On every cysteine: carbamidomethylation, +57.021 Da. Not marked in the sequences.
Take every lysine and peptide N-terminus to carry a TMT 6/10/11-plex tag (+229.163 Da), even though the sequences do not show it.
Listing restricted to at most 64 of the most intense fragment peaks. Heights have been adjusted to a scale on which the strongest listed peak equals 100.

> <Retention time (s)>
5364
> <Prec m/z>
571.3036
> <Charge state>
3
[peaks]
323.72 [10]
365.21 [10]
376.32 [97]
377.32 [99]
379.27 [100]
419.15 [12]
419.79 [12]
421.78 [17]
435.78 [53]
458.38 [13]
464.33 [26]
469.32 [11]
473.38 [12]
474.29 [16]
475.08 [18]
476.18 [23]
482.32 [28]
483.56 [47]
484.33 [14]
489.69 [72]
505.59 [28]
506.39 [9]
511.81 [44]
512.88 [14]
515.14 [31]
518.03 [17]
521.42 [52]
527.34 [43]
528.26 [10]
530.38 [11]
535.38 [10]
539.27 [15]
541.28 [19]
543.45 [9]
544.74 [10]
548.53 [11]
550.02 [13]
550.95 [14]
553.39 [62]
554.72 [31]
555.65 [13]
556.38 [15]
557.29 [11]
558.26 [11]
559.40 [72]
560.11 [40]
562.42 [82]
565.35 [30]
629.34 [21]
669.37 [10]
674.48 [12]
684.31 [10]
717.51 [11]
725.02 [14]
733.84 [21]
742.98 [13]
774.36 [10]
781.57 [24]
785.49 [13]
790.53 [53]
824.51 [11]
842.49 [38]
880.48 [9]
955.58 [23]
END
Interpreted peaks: 379.27 (b4++) | 421.78 (y8++) | 435.78 (b5++) | 464.33 (b6++ or b2-H2O) | 482.32 (b2) | 489.69 (b11+++) | 515.14 (b7++) | 565.35 (precursor-H2O+++) | 629.34 (b3) | 684.31 (y6 or y12++) | 733.84 (b11++) | 785.49 (y7) | 790.53 (b12++) | 842.49 (y8) | 955.58 (y9)
Possible identities:
- DHFQLGTLSHTLN (confident, 99%)
Mods: only the fixed ones; Chemical formula: C73[13C]4H119N20[15N]O23; Error: -0.1 ppm; Explained intensity: 31%; Protein's organism: Homo sapiens; Measured neutral mass: 1710.889 Da; Stretches of unproven order: D1-H2, L8-T11

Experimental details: Organism(s): Homo sapiens. Sample details: run type: fraction series; strain: Jurkat; material: cells; health: T-cell acute lymphoblastic leukemia cell line; time: 4 hours; tmt channels: vehicle (DMSO) x3, ALV1 1 µM, ALV2 1 µM; fraction: 24. The proteins underwent trypsin digestion. Mass spectrometer Orbitrap Fusion Lumos, fragmentation CID. The fragment scans are low resolution (about ±0.5 m/z).